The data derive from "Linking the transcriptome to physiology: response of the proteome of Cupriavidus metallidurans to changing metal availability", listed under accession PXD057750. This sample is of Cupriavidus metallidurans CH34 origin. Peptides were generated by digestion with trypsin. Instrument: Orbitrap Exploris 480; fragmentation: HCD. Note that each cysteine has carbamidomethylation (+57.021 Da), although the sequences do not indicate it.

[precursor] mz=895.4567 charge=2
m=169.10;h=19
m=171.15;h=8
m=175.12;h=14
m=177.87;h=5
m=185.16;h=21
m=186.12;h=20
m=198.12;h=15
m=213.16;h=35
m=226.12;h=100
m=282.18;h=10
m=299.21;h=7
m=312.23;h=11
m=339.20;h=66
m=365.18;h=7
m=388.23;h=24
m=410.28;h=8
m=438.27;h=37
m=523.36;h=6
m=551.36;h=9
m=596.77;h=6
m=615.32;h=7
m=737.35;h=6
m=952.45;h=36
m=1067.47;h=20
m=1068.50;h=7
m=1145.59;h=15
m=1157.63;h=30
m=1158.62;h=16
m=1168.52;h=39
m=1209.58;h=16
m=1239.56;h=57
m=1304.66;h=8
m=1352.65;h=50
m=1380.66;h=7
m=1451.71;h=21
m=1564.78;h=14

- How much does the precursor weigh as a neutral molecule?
  1788.899 Da, calculated as (m/z − 1.00728) × 2.

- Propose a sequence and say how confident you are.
  PQIVLATDGSAFSDAAAR (confidence 0.99)

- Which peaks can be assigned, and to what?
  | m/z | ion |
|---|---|
| 175.12 | y1 +R |
| 388.23 | y4 +AAA |
| 737.35 | y7 +FSD |
| 952.45 | y10 +GSA |
| 1067.47 | y11 +D |
| 1168.52 | y12 +T |
| 1239.56 | y13 +A |
| 1352.65 | y14 +L |
| 1451.71 | y15 +V |
| 1564.78 | y16 +I |
| 226.12 | b2 +PQ |
| 339.20 | b3 +I |
| 438.27 | b4 +V |
| 551.36 | b5 +L |
| 198.12 | a2 |
| 410.28 | a4 |
| 523.36 | a5 |
| 185.16 | internal IV-CO |
| 213.16 | internal IV |

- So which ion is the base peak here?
  It is b2 at m/z 226.12: the first 2 residues (PQ), charge 1+.